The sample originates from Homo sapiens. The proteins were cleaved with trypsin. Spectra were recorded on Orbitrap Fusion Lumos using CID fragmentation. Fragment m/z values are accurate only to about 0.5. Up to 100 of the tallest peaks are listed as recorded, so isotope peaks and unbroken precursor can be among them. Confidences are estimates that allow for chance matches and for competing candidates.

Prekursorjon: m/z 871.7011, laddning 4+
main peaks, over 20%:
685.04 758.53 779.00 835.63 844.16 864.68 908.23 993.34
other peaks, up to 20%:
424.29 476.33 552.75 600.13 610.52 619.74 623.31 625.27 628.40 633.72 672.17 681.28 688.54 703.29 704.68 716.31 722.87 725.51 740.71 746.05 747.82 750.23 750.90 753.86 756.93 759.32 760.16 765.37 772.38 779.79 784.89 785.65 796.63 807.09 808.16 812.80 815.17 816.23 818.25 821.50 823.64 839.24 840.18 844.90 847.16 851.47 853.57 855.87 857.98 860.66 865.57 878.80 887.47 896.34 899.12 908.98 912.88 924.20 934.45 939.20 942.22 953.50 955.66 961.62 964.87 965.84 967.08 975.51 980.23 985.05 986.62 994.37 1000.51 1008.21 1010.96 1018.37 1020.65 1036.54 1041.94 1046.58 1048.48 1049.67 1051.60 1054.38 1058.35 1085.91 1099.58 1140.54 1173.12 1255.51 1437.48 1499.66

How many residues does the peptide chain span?
Residue count: 25.

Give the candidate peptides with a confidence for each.
[TMT6plex]-M[Oxidation]VM[Oxidation]PSWFDLMGLSPDAPEDEAGIK[TMT6plex]K[TMT6plex] (high, 99%)

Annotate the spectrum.
758.53 = y10 2+ | 864.68 = y12 2+ | 908.23 = y13 2+ | 964.87 = y14 2+ | 476.33 = b2 | 623.31 = b3 | 1140.54 = b7 | 685.04 = b9 2+ | 1499.66 = b10 | 779.00 = b11 2+ | 835.63 = b12 2+ | 985.05 = b15 2+ | 1049.67 = y16-H2O 2+ | 975.51 = b6-H2O | 993.34 = y15 2+ or b6

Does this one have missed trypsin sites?
Uncut after K24; total 1.

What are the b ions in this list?
b2, b3, b7, b9, b10, b11, b12 and b15.